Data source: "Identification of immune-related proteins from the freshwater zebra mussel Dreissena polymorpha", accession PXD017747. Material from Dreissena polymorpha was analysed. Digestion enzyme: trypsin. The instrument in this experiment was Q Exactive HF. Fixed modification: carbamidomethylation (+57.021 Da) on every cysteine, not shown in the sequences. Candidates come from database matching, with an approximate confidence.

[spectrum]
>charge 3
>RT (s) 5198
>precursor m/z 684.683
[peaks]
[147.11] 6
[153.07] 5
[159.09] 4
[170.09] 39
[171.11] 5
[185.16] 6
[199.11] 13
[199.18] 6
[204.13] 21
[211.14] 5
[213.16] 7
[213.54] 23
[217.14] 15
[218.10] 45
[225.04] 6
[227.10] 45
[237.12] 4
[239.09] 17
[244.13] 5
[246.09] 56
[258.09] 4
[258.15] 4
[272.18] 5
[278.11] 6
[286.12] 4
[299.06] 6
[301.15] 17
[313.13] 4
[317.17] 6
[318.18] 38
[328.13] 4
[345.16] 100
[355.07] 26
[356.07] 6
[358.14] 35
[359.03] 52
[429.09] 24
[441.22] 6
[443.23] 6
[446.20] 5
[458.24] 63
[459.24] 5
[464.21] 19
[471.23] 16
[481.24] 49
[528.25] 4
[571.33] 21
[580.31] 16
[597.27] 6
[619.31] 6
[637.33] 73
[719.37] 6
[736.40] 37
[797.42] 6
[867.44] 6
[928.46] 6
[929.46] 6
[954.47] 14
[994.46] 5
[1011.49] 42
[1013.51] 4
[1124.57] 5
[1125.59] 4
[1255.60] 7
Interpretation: NMVIIPEMIGSMVGVYNGK (99%)
Modifications: none | Molecular formula: C90H150N22O26S3 | Calculated monoisotopic mass: 2051.0254 Da | Share of listed intensity explained: 73% | Bonds covered: 16 of 18 | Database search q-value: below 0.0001 | From protein: 40S ribosomal protein S15 (DPMN_107047, A0A9D4QKN1) | Protein positions: 82-100 | Residues whose order the peaks leave open: N1-M2, P6-E7
Identified fragments: 147.11 y1 | 171.11 int IG | 185.16 int VI-CO | 199.11 int PE-CO | 204.13 y2 | 211.14 int IP | 213.16 int VI | 218.10 a2 | 227.10 int PE | 246.09 b2 | 258.15 int IGS | 278.11 int YN | 301.15 y3-NH3 | 317.17 a3 | 318.18 y3 | 328.13 b3-NH3 | 345.16 b3 | 358.14 int PEM | 441.22 b4-NH3 | 458.24 b4 | 464.21 y4-NH3 | 471.23 int IPEM | 481.24 y4 | 528.25 int PEMIG | 571.33 b5 | 580.31 y5 | 619.31 y12-H2O++ | 637.33 y6 | 719.37 y7-NH3 | 736.40 y7 | 797.42 b7 | 867.44 y8 | 928.46 b8 | 954.47 y9 | 994.46 y10-NH3 | 1011.49 y10 | 1124.57 y11